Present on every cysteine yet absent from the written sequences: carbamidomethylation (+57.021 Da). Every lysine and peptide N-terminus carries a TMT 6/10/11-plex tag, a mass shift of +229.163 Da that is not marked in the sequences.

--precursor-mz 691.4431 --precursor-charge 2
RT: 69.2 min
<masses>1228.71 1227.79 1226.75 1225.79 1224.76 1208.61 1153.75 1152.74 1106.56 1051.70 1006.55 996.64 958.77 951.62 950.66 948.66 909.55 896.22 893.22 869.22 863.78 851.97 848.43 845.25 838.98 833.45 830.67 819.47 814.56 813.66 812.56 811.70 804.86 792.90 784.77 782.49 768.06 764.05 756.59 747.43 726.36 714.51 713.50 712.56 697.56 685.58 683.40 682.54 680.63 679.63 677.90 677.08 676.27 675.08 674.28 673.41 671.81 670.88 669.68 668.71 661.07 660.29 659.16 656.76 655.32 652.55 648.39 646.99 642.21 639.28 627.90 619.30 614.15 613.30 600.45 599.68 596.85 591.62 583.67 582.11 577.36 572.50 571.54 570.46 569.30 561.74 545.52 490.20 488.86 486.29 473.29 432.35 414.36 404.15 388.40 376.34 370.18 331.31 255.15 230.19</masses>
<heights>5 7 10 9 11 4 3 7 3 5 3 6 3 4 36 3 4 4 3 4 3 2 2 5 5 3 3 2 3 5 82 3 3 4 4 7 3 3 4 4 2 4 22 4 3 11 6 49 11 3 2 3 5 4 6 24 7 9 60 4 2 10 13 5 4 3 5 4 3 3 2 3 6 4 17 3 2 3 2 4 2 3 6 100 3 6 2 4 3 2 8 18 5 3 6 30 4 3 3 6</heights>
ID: TTPAIVPPK
Certainty: 0.99
PTMs: only the fixed ones
Precursor error: -2.2 ppm
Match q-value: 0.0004
Species: Homo sapiens
Fragment assignments: 376.34 (y1 +K); 473.29 (y2 +P); 570.46 (y3 +P); 669.68 (y4 +V); 782.49 (y5 +I); 950.66 (y7 +PA); 1051.70 (y8 +T); 331.31 (b1 +T); 432.35 (b2 +T); 600.45 (b4 +PA); 713.50 (b5 +I); 812.56 (b6 +V); 909.55 (b7 +P); 414.36 (b2-H2O); 685.58 (a5); 682.54 (parent-H2O^2+); 571.54 (y3 isotope); 714.51 (b5 isotope); 813.66 (b6 isotope); 951.62 (y7 isotope)

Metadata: Sample origin: Homo sapiens. Digestion enzyme: trypsin. Recorded with CID fragmentation (instrument: Orbitrap Fusion Lumos). Fragment tolerance: 0.5 m/z.